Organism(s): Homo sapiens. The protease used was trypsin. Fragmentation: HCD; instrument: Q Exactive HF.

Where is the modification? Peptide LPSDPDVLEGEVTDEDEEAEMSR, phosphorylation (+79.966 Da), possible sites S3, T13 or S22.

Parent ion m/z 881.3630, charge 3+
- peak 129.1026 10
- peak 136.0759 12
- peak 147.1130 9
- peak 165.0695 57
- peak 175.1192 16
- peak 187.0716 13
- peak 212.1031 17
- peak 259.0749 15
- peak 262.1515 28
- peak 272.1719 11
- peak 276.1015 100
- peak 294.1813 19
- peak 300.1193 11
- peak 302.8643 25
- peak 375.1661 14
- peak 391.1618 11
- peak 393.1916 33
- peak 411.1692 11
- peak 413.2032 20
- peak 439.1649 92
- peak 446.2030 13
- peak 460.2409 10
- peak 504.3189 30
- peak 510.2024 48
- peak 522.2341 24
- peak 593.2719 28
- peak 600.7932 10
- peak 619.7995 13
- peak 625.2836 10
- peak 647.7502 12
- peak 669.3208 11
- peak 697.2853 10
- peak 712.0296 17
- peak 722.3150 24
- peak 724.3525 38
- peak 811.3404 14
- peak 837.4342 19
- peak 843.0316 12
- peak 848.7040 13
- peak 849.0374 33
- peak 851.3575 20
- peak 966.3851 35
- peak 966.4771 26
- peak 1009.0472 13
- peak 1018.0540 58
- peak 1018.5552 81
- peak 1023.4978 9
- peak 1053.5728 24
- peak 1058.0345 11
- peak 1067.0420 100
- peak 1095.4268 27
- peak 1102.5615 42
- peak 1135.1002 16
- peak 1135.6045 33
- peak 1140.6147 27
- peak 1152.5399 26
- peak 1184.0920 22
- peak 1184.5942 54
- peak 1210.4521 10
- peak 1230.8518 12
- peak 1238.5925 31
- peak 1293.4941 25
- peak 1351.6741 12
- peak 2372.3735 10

It sits on T13: LPSDPDVLEGEVT(+79.97)DEDEEAEMSR. Fits T13, not S22: y3 at 393.1916, y5 at 593.2719 and y8 at 966.3851. Evidence: b7 at 724.3525, b9 at 966.4771 and b11 at 1152.5399. Fits T13. Does not fit S3.

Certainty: 99%
Fragment assignments: 724.3525 is b7, 966.3851 is y8, 393.1916 is y3, 849.0374 is precursor-H3PO4^3 isotope, 593.2719 is y5, 262.1515 is y2, 1095.4268 is y9, 1152.5399 is b11, 966.4771 is b9, 1293.4941 is y11-H3PO4, 522.2341 is y4, 722.3150 is y6, 851.3575 is y7, 413.2032 is b4, 837.4342 is b8, 175.1192 is y1, 848.7040 is precursor-H3PO4^3, 300.1193 is int. PSD, 1210.4521 is y10, 625.2836 is b6, 1023.4978 is b10